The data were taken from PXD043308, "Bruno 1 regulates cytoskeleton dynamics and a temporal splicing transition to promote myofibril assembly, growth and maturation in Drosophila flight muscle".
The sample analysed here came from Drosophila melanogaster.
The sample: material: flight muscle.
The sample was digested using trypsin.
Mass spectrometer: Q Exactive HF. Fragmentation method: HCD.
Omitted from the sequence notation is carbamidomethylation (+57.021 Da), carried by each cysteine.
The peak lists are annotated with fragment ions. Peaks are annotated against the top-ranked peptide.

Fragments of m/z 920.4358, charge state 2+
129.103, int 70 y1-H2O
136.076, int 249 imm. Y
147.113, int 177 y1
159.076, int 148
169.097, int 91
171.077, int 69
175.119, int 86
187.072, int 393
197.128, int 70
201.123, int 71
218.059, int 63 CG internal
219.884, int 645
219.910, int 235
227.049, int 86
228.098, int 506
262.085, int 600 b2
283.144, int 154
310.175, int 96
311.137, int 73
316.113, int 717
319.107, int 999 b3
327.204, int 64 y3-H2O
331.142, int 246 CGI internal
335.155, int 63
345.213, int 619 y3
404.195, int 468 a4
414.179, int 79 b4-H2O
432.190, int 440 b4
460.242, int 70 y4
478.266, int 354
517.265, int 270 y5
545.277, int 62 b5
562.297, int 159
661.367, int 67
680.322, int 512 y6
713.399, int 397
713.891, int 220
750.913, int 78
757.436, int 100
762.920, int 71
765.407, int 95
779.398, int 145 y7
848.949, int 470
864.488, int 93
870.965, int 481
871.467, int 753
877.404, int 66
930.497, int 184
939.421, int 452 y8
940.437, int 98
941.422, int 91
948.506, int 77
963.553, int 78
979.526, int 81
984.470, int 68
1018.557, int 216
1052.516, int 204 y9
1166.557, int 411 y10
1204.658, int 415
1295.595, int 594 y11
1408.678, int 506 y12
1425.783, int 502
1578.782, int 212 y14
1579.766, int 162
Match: TCGIIENICVYGDPTK
Probability: 0.99
Molecular formula: C78H126N20O27S2 | Calculated mass: 1838.8543 Da | Mass error: +1.5 ppm | Intensity explained: 46% | Bonds covered: 13 of 15 | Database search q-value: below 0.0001 | Taxon: Drosophila melanogaster